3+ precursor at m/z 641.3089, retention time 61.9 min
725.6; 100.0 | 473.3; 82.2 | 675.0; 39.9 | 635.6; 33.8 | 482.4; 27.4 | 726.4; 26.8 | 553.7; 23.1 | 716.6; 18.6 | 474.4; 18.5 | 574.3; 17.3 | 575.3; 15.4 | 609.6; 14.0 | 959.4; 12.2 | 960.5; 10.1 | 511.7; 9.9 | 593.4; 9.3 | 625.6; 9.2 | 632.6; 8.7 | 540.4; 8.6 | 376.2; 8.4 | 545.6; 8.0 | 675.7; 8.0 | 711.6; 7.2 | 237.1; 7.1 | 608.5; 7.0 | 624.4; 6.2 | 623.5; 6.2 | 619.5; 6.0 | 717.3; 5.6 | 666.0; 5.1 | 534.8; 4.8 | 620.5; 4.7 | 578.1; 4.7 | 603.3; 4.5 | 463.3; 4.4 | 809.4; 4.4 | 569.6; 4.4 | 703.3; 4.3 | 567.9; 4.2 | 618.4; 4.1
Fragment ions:
m/z 376.2: y1 +K(+229.16)
m/z 473.3: y2 +P
m/z 237.1: y2^2+
m/z 574.3: y3 +T
m/z 482.4: y6^2+ +PEY
m/z 632.6: y8^2+ +WD
m/z 959.4: b7
m/z 593.4: b9^2+ +PE
m/z 675.0: b10^2+ +Y
m/z 725.6: b11^2+ +T
m/z 716.6: b11-H2O^2+
m/z 635.6: p-H2O^3+
m/z 474.4: y2 isotope
Possible identities:
1. NREEEWDPEYTPK(+229.16): 99%
Modifications: a TMT 6/10/11-plex tag on K13 | Chemical formula: C82[13C]4H125N20[15N]O29 | Backbone bonds with an ion: 6 of 12 | Organism: Homo sapiens | Neutral mass: 1920.905 Da

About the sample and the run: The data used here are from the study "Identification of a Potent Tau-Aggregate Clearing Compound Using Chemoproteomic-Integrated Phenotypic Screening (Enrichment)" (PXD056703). The sample originates from Homo sapiens. The sample: strain: SH-SY5Y; material: cell lysate; extract: streptavidin enrichment of probe-labelled proteins. The proteins were cleaved with trypsin. Tandem mass spectra were obtained on Orbitrap Fusion Lumos by means of CID fragmentation. The fragment scans are low resolution (about ±0.5 m/z).